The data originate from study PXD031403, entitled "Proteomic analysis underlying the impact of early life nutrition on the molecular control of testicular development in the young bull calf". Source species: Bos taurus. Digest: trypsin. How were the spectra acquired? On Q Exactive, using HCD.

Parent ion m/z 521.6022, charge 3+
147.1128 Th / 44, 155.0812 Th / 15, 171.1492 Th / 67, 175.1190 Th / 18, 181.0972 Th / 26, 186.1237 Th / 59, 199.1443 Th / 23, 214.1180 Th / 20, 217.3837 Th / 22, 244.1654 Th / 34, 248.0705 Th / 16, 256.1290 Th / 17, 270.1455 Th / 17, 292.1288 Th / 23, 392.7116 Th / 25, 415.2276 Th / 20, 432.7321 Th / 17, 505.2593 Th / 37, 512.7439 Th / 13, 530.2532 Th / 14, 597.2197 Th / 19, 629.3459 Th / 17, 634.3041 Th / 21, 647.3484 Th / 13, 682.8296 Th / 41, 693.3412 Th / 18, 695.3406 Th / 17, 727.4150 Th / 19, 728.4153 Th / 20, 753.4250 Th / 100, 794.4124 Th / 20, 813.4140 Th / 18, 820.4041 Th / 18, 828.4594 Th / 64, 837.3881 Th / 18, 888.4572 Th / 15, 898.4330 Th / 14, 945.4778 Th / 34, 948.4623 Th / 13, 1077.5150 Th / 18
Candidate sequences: {"VVSSIEQK[+58.0055]TEGAEK": 0.40}
Observed mass: 1561.785 Da
Fragment assignments:
* 171.1492 = a2
* 147.1128 = y1
* 682.8296 = y12^2
* 199.1443 = b2
* 634.3041 = y6
* 1077.5150 = y9
* 820.4041 = y7
* 530.2532 = y9-H2O^2
* 948.4623 = y8